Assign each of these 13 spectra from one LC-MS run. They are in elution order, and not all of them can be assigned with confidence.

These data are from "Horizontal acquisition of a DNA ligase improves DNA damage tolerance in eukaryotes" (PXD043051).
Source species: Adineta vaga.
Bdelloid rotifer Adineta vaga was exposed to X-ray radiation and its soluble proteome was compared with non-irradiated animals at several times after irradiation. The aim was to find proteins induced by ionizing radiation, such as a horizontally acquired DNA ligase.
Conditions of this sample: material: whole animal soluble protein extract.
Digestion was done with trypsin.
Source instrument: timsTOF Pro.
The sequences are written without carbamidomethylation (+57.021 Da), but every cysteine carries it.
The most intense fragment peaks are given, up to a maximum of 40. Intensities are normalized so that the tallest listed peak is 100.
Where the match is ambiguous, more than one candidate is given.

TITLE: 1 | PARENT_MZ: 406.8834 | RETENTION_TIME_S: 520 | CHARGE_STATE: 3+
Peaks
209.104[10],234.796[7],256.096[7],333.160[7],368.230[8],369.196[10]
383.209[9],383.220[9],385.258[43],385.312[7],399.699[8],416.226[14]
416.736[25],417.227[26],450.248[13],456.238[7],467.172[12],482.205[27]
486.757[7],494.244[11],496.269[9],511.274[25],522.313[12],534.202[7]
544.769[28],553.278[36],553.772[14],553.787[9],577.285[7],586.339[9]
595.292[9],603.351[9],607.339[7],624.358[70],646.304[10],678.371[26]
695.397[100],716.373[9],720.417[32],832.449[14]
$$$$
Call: no peptide assigned

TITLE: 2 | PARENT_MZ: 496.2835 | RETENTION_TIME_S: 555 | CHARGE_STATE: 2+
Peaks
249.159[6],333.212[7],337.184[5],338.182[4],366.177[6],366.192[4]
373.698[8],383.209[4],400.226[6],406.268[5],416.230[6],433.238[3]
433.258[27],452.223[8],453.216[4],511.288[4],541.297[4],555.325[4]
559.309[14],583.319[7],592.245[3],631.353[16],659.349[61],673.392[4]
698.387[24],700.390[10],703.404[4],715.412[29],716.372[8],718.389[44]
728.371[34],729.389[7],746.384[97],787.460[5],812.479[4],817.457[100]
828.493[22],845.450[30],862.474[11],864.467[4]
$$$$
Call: YLRPESVK [very likely]
Explained intensity: 81%; Backbone bonds with an ion: 6 of 7
Peak identities:
249.159: a2
333.212: y3
373.698: b6 2+
416.230: b3-NH3
433.258: b3
541.297: y5-H2O
559.309: y5
631.353: a5
659.349: b5
698.387: y6-NH3
715.412: y6
718.389: a6
728.371: b6-H2O
746.384: b6
817.457: a7
828.493: y7
845.450: b7

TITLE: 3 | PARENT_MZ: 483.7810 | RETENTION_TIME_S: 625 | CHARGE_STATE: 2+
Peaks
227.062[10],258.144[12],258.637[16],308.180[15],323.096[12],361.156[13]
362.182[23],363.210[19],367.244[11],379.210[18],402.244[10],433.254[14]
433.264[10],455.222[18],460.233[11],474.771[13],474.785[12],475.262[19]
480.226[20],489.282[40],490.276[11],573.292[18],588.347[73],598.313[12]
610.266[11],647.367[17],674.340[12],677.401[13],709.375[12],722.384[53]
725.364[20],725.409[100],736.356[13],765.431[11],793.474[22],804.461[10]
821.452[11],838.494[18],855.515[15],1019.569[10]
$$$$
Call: QIHVSNIR [very likely]
Explained intensity: 43%; Backbone bonds with an ion: 5 of 7
Peak identities:
362.182: b3-NH3
363.210: y6 2+
379.210: b3
402.244: y3
474.771: precursor-H2O 2+
475.262: precursor-NH3 2+
489.282: y4
588.347: y5
725.409: y6
838.494: y7

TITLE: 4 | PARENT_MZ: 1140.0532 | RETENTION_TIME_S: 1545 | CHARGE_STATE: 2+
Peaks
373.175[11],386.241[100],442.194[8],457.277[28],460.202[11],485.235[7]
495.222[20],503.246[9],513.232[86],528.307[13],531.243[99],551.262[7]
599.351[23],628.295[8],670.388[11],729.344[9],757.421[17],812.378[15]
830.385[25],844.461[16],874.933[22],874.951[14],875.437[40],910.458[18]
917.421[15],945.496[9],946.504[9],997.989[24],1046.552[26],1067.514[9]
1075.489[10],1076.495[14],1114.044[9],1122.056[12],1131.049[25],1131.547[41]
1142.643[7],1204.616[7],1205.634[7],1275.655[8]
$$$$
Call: not identified

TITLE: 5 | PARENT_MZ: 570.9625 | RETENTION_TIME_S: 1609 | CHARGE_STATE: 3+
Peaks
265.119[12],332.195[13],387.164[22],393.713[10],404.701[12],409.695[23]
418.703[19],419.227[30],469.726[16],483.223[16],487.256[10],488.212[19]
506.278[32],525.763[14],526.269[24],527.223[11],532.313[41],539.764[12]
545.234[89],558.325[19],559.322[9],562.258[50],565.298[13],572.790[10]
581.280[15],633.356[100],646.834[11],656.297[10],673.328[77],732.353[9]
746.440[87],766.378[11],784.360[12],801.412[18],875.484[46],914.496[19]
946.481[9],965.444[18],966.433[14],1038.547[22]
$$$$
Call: not identified

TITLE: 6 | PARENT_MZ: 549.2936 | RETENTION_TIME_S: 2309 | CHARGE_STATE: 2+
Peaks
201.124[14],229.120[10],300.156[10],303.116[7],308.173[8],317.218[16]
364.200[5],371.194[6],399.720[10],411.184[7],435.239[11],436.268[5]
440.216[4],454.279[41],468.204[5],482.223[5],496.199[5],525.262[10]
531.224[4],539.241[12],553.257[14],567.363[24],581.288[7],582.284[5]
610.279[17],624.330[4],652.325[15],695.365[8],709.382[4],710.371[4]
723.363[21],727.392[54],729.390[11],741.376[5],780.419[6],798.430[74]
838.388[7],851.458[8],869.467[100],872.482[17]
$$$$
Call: unknown

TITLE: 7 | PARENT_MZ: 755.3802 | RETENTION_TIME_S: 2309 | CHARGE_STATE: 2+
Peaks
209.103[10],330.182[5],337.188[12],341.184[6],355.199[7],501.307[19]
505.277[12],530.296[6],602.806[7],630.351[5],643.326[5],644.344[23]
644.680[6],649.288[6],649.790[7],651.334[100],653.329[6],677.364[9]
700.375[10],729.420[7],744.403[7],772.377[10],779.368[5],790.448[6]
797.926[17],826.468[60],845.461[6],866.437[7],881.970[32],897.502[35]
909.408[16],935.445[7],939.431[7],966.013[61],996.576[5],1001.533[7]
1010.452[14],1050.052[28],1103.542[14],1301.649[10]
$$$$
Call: no confident match

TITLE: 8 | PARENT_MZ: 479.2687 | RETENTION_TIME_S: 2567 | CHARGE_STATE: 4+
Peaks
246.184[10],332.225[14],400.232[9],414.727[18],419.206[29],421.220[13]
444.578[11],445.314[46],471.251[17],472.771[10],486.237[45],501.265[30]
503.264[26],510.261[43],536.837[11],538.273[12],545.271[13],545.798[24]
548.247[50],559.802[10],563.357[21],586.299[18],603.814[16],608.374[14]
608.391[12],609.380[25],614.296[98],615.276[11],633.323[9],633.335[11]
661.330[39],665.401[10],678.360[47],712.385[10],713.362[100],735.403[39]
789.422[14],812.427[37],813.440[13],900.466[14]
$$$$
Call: unidentified

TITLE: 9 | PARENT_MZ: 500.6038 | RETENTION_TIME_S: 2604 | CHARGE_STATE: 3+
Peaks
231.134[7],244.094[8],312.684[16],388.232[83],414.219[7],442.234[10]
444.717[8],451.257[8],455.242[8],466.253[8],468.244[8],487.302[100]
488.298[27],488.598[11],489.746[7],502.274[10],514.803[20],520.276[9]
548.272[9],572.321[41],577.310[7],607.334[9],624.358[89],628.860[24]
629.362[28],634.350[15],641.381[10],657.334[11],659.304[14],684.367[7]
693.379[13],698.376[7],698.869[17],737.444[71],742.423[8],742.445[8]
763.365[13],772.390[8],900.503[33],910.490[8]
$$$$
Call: DEINKYLHVGGVR [near certain]
Explained intensity: 54%; Backbone bonds with an ion: 6 of 12
Peak identities:
312.684: y6 2+
388.232: y4
487.302: y5
514.803: y9 2+
607.334: y6-NH3
624.358: y6
737.444: y7
763.365: b6
900.503: y8

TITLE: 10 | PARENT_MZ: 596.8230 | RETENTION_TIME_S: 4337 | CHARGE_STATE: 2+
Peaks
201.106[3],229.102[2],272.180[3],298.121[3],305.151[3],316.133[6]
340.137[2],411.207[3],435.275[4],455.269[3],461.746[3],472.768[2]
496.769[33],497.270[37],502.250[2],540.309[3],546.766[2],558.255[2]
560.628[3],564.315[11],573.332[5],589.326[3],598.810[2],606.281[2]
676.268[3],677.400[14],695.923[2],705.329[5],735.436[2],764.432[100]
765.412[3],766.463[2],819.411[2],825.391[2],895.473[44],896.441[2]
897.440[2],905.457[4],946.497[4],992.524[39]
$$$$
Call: SLPMSLEFIR [near certain]
Explained intensity: 82%; Backbone bonds with an ion: 7 of 9
Peak identities:
201.106: internal-PM-CO
229.102: internal-PM
298.121: internal-PMS-H2O
316.133: internal-PMS
411.207: b4-H2O
435.275: y3
496.769: y8 2+
497.270: y8 2+ iso1
564.315: y4
677.400: y5
705.329: internal-PMSLEF
764.432: y6
895.473: y7
905.457: b8
992.524: y8

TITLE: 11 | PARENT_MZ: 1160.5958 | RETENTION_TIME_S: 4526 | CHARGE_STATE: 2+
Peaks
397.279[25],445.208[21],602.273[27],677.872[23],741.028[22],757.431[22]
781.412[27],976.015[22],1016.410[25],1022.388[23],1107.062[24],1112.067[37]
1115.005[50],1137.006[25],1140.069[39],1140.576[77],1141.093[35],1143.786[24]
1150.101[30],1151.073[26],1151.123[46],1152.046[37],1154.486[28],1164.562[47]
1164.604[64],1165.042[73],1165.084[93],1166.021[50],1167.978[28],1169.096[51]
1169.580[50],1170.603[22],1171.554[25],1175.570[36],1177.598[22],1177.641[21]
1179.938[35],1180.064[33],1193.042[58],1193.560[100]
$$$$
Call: unidentified

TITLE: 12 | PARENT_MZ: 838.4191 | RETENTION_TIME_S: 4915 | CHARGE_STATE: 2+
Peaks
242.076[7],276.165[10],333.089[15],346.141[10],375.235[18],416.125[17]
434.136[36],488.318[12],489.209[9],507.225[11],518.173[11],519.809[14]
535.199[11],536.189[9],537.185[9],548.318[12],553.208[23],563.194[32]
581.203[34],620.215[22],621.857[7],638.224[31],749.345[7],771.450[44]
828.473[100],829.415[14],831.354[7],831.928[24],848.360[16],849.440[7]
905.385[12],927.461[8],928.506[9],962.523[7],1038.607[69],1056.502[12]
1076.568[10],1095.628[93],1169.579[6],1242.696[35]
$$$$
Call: no reliable match

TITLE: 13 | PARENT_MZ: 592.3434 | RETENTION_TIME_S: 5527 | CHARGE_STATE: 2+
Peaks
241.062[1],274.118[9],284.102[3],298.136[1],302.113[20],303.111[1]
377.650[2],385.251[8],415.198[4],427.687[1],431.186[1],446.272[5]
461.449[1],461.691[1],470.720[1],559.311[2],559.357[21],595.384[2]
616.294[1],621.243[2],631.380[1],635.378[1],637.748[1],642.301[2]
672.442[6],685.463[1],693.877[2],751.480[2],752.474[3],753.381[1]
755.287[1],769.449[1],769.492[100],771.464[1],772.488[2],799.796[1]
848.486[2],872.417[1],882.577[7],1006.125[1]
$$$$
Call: DWLPIISALR [very likely]
Explained intensity: 84%; Backbone bonds with an ion: 5 of 9
Peak identities:
274.118: a2
284.102: b2-H2O
302.113: b2
385.251: y7 2+
415.198: b3
446.272: y4
559.357: y5
595.384: internal-PIISAL
672.442: y6
751.480: y7-H2O
752.474: y7-NH3
769.492: y7
882.577: y8